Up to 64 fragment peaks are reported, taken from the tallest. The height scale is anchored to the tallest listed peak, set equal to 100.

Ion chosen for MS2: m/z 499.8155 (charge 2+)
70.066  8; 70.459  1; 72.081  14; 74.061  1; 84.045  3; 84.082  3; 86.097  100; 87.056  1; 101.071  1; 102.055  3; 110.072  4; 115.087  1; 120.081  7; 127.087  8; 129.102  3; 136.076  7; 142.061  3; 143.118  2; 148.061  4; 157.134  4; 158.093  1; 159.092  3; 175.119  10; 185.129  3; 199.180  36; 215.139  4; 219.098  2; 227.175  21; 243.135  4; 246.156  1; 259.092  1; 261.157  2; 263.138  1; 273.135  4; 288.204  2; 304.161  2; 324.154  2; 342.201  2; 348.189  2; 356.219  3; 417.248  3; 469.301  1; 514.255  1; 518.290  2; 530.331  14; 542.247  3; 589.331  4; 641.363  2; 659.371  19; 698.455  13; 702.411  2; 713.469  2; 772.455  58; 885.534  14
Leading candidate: ILLELIER [0.99]
PTMs: none; Chemical formula: C46H83N11O13; Precursor error: -0.7 ppm; Share of listed intensity explained: 70%; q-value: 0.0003; Organism: Pseudomonas aeruginosa; Observed mass: 997.616 Da
Peak assignments:
84.045,imm E-H2O
86.097,imm L/I
102.055,imm E
158.093,y1-NH3
175.119,y1
199.180,a2
215.139,internal LE-CO
227.175,b2
243.135,internal LE
304.161,y2
356.219,internal LLE
417.248,y3
469.301,b4
530.331,y4
641.363,y5-H2O
659.371,y5
772.455,y6
885.534,y7

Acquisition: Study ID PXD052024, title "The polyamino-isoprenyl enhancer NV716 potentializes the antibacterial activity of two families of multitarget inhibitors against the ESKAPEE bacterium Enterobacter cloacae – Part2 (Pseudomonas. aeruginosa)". Organism(s): Pseudomonas aeruginosa BWHPSA046. Conditions of this sample: strain: PAO1; material: total cell lysate; extract: streptavidin enrichment of desthiobiotin-clicked proteins. The proteins were cleaved with trypsin. What were the spectra measured on? Q Exactive Plus. Fragment m/z values are singly charged equivalents where a charge could be assigned, and as recorded otherwise.